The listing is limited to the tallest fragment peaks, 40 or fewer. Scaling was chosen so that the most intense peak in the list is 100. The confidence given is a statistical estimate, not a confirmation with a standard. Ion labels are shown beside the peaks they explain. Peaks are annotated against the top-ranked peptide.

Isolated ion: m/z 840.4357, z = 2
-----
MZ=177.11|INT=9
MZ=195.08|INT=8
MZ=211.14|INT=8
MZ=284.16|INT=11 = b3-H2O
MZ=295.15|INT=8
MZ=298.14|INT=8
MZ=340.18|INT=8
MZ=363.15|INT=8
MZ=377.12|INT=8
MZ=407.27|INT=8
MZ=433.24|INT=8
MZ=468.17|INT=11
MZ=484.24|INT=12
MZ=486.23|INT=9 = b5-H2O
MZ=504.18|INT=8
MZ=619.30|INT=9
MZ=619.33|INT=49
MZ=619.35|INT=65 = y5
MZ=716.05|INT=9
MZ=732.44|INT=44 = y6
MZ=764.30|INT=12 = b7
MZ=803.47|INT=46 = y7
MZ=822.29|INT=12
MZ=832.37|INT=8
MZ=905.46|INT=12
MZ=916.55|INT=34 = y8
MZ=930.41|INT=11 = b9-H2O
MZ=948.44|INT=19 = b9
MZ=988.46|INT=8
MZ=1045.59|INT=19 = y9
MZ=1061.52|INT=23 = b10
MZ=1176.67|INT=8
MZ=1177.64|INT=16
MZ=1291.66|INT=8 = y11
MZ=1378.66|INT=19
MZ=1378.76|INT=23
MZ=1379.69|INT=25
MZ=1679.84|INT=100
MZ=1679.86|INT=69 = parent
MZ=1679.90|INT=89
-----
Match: TSISDMELALPDFLK
Match confidence: 90%
Mods: none; Formula: C75H122N16O25S; Calculated mass: 1678.8488 Da; Precursor mass error: +4.8 ppm; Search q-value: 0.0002; Stretches of unproven order: T1-S4, D5-M6, P11-K15

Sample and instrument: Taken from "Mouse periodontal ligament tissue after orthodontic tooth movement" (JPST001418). The biological material was derived from Mus musculus. PFA-fixed, EDTA-decalcified cryosections, laser microdissection; SDS extraction, in-gel trypsin digestion; nanoLC C18 40-min gradient on TripleTOF 5600+, data-dependent acquisition, triplicate injections; Mascot search, spectral counting. Sample conditions: strain: C57BL/6J; material: periodontal ligament, distal side (tension); treatment: orthodontic tooth movement (Ni-Ti coil spring, 25 gf); time: 14 days. The enzyme used for digestion was trypsin. Recorded on TripleTOF 5600.